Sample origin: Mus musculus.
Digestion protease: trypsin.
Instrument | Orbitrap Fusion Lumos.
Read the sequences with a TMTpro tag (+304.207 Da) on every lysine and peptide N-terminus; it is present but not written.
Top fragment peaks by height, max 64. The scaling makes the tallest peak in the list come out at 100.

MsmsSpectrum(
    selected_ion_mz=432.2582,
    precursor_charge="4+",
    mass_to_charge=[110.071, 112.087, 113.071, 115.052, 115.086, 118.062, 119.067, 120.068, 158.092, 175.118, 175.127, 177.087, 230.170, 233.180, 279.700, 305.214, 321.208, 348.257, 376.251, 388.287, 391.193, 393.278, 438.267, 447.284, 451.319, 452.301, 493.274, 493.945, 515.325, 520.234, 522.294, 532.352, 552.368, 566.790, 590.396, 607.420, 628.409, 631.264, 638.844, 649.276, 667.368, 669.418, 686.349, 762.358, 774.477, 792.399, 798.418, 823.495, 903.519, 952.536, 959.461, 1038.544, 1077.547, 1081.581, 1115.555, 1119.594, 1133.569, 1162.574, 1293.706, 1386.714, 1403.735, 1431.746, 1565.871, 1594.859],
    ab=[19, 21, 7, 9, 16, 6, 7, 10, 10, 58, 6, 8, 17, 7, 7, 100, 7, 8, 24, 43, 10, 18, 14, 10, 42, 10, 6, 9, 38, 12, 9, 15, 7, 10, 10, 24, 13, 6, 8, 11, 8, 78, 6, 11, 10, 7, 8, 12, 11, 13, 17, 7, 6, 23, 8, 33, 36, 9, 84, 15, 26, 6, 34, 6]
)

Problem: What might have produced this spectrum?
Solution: ARLEETDRK (almost certain)

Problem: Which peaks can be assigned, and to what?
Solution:
imm. R-NH3	112.09
tag ion	305.21
a1	348.26
b1	376.25
y1	451.32
b2-NH3	515.33
b2	532.35
y2-NH3	590.40
y2	607.42
b3-NH3	628.41
y8-NH3++	667.37
b4	774.48
y4	823.50
b5	903.52
y5	952.54
y6	1081.58
b7	1119.59

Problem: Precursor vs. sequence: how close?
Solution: The theoretical value, m/z 432.2580, yields a relative error of +0.4 ppm.

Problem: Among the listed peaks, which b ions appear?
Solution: b1, b2, b4, b5 and b7.